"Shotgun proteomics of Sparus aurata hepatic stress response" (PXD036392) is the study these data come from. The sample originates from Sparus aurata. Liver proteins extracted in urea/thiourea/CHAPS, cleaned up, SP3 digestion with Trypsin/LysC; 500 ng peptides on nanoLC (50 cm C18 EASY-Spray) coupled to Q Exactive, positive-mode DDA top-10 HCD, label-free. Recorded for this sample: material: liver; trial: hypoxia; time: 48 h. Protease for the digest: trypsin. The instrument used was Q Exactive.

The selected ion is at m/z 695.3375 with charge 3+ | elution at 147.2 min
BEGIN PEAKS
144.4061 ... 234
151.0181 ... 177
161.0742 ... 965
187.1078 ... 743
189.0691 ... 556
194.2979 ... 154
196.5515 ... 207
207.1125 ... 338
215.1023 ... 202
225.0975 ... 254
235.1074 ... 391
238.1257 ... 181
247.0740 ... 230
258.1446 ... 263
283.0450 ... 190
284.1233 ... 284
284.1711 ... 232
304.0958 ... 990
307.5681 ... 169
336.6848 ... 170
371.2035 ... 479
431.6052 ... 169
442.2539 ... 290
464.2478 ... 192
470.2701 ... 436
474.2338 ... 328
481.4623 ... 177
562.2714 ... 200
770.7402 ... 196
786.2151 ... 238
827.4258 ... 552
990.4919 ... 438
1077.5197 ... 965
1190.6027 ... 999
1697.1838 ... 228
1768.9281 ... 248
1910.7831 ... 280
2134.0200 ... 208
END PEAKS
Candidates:
1. GMDVSFSGILSYIEDVSHK [firm]
Calculated mass: 2082.9932 Da | Mass error: -1.2 ppm | Backbone bonds with an ion: 9 of 18 | From protein: N(6)-L-threonylcarbamoyladenine synthase (OSGEP, A0A671VPK1) | Residues: 222-240 | Organism: Sparus aurata | Measured neutral mass: 2082.991 Da
Peak assignments: y2 (284.17) | y3 (371.20) | y4 (470.27) | y7 (827.43) | y8 (990.49) | y9 (1077.52) | y10 (1190.60) | b2 (189.07) | b3 (304.10) | a2 (161.07) | internal-VS (187.11) | internal-SF-CO (207.11) | internal-DV (215.10) | internal-SH (225.10) | internal-SF (235.11) | internal-MD (247.07) | internal-SGI (258.14)